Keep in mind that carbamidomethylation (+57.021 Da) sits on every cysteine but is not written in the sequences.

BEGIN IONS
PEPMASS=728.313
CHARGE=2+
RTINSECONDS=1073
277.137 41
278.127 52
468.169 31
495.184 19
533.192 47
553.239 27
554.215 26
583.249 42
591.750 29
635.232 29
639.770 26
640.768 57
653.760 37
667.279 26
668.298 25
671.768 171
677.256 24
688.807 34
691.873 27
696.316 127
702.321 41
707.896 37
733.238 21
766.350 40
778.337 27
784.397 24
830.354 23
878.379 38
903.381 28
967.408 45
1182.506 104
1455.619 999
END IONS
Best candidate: ICGASHYNM[+15.9949]QMK [uncertain]; or ICGASHYNMQM[+15.9949]K [uncertain]
The doubt is over which residue is modified.
Fragment matches for the leading candidate:
553.239  y4
583.249  y10-NH3^2
591.750  y10^2
639.770  y11-CH4SO^2
667.279  y5
671.768  y11^2
766.350  y6-CH4SO
830.354  y6
903.381  b8
967.408  y7
1182.506  y10
1455.619  parent

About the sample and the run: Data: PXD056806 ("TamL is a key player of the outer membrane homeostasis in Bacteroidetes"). The origin of the sample is Flavobacterium johnsoniae. The study asks what the TamA-like lipoprotein TamL does in the Bacteroidota Flavobacterium johnsoniae, using an IPTG-controlled TamL depletion strain. Cells were grown with IPTG (TamL expressed) or without it (TamL depleted), and outer membrane fractions and outer membrane vesicles were compared by label-free proteomics, with lipidomics and pull-downs as further analyses. Sample conditions: medium: CYE medium. The protease used was trypsin. Recorded on timsTOF Pro.